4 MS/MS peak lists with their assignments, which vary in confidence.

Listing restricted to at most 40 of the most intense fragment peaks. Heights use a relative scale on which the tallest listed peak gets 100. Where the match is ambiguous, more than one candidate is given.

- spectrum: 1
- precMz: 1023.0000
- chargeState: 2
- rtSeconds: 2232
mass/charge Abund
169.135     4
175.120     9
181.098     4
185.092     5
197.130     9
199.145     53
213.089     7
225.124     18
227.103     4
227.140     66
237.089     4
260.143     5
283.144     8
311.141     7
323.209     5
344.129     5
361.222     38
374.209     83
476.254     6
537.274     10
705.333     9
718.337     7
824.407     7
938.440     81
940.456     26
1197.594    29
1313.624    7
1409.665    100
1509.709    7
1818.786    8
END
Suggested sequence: [+26.0157]-SIFYVPDMKPSMFDVSR [favoured]
Observed mass: 2043.985 Da
Fragment matches:
1409.665 y12
374.209 b3
938.440 y8
227.140 b2
199.145 a2
361.222 y3
1197.594 y10
537.274 b4
175.120 y1
197.130 internal-VP
705.333 y12 2+
283.144 internal-FY-CO
311.141 internal-FY
213.089 internal-PD
476.254 y4
185.092 internal-PS
260.143 internal-MK
344.129 internal-PDM
169.135 internal-VP-CO

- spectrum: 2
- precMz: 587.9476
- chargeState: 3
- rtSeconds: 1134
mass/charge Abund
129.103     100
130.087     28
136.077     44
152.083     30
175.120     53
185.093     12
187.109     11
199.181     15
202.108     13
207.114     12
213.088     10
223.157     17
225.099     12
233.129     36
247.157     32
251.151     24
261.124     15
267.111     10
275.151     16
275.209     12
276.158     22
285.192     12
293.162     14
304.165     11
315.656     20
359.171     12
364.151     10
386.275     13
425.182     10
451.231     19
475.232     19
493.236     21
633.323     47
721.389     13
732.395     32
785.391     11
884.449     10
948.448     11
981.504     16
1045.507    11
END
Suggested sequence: [+42.0106]-HLAEHSPYYEAM[+15.9949]KK [favoured]
Observed mass: 1760.821 Da
Fragment matches:
129.103 y1-H2O
136.077 immonium Y
152.083 a1
130.087 y1-NH3
315.656 b5 2+
451.231 internal-LAEH
475.232 b4-H2O
981.504 y8-CH4SO
275.151 b2-H2O
293.162 b2
721.389 y6-CH4SO
275.209 y2
359.171 b6 2+
785.391 y6
948.448 y7
1045.507 y8
425.182 internal-AEHS
364.151 internal-YEA

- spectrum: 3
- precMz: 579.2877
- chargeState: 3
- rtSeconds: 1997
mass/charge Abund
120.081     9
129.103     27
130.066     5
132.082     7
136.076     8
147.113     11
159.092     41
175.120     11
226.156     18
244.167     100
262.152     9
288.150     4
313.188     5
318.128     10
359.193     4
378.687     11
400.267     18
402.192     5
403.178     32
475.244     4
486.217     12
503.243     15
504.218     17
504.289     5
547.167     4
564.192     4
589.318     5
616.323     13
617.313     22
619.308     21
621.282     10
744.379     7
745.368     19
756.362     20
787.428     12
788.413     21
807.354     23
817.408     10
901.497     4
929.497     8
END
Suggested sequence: RMN[+0.9840]TLQAIWMMDPK [uncertain] / RMNTLQ[+0.9840]AIWMMDPK [outside chance] / RMNTLQAIWMMDPK picked at isotope +1 [outside chance]
Protein: Heat shock protein 75 kDa, mitochondrial (TRAP1, Q12931)
Observed mass: 1734.841 Da
Fragment matches for the leading candidate:
244.167 y2
159.092 immonium W
403.178 b3
129.103 y1-H2O
807.354 y6
617.313 b5
745.368 b6
226.156 y2-H2O
486.217 b4-H2O
147.113 y1
621.282 y5
318.128 internal-WM
929.497 b8
313.188 internal-LQA
589.318 a5
901.497 a8
564.192 internal-WMMD
288.150 b2
359.193 y3

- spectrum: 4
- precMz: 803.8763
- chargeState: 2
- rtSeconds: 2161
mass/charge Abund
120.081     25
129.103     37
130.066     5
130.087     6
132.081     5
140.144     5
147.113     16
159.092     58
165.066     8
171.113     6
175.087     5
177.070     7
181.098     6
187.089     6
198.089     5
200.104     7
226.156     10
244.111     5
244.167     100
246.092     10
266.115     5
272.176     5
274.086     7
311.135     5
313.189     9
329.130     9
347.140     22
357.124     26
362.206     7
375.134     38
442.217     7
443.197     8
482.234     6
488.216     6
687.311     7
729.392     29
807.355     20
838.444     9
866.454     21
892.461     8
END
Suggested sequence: [+27.9949]-MNTLQAIWMMDPK [probable]
Chemical formula: C70H111N17O20S3
Calculated monoisotopic mass: 1605.7353 Da
Protein: Heat shock protein 75 kDa, mitochondrial (TRAP1, Q12931)
Observed mass: 1605.738 Da
Fragment matches:
244.167 y2
159.092 immonium W
375.134 b3
129.103 y1-H2O
357.124 b3-H2O
347.140 a3
807.355 y6
147.113 y1
226.156 y2-H2O
246.092 a2
313.189 internal-LQA
200.104 internal-QA
687.311 b6
274.086 b2
488.216 b4
130.087 y1-NH3

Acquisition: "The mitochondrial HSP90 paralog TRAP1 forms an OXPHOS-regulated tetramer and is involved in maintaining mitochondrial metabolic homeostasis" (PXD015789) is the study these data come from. The sample under study is from Homo sapiens. The study maps the interactome of the mitochondrial HSP90 paralog TRAP1 in HEK293T cells to see how its ATPase activity affects binding to mitochondrial proteins. Wild-type TRAP1 and ATPase mutants (low-activity E115A/R402A, hyperactive ΔStrap), plus GST-tagged TRAP1 and GST alone, were used as baits on mitochondrial lysates. Triplicate pull-downs were compared with duplicate controls. Recorded for this sample: strain: HEK293T; material: mitochondrial lysate pull-down; treatment: bait: TRAP1 wild type. Protease: trypsin. Instrument used: Q Exactive. Fragmentation used: HCD.